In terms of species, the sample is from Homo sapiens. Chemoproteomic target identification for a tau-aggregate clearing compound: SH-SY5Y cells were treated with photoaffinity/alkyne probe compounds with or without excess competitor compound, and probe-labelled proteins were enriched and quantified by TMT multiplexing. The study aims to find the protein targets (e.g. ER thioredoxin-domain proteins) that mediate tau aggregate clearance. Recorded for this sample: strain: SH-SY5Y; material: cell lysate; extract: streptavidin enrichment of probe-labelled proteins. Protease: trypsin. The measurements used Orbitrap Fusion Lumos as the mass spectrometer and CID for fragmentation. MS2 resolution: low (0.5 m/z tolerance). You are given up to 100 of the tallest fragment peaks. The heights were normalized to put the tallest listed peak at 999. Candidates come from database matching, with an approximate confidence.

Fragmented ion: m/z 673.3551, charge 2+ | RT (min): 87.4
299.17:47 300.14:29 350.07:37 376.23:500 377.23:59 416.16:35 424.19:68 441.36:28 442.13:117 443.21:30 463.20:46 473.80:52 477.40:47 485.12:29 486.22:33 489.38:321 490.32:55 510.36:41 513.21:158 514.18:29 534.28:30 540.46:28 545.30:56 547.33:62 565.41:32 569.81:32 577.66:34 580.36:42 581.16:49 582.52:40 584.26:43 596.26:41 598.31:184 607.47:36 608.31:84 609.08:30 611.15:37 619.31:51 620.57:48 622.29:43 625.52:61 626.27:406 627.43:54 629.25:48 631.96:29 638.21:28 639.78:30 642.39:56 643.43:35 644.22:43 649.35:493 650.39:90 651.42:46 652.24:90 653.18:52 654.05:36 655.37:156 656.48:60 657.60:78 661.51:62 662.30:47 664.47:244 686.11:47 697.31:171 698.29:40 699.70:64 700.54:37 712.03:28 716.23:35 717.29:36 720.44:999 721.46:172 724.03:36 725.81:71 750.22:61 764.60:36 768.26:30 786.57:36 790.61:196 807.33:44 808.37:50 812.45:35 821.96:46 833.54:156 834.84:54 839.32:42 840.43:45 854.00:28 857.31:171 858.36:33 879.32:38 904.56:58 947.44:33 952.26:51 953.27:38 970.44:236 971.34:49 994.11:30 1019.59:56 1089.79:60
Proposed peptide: YYDAIAC[Carbamidomethyl]LK[TMT6plex] (prob. 99%)
Modifications: carbamidomethylation on C7 and a TMT 6/10/11-plex tag on K9
Bond coverage: 7 of 8
Species: Homo sapiens
Neutral mass: 1344.696 Da
Peak assignments: y1+ (376.23) | y2+ (489.38) | y3+ (649.35) | y4+ (720.44) | y5+ (833.54) | y6+ (904.56) | y7+ (1019.59) | b3+ (442.13) | b4+ (513.21) | b5+ (626.27) | b6+ (697.31) | b7+ (857.31) | b8+ (970.44) | b3-H2O+ (424.19) | b5-H2O+ (608.31) | b7-H2O+ (839.32) | a2+ (299.17) | a5+ (598.31) | precursor-H2O++ (664.47) | y1+ isotope (377.23) | b3+ isotope (443.21) | y2+ isotope (490.32) | b4+ isotope (514.18) | b5+ isotope (627.43) | y3+ isotope (650.39) | b6+ isotope (698.29) | y4+ isotope (721.46) | b7+ isotope (858.36) | b8+ isotope (971.34)